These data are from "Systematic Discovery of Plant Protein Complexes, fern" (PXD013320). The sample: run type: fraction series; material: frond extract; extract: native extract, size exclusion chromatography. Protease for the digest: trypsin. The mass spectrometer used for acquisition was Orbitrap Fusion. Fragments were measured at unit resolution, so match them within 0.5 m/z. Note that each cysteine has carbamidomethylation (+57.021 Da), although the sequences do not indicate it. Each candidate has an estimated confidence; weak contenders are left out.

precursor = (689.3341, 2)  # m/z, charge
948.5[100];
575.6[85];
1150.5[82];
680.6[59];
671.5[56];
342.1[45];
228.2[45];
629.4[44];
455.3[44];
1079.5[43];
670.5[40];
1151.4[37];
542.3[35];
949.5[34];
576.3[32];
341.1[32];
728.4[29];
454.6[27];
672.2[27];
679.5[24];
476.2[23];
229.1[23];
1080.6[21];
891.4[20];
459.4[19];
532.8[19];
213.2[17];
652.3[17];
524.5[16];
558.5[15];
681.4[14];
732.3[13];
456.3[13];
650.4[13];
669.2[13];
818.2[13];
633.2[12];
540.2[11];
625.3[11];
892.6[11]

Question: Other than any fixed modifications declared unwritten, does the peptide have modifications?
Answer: None.

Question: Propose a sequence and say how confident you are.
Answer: NIAMGYVSSGNHK
Conf.: 99%
Other possibilities: none close

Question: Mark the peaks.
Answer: y4 at 455.3 | y5 at 542.3 | y6 at 629.4 | y7 at 728.4 | y8 at 891.4 | y9 at 948.5 | y10 at 1079.5 | y11 at 1150.5 | b2 at 228.2 | b6 at 650.4 | b7-NH3 at 732.3 | precursor-H2O^2 at 680.6 | y4 iso1 at 456.3 | y8 iso1 at 892.6 | y9 iso1 at 949.5 | y10 iso1 at 1080.6 | y11 iso1 at 1151.4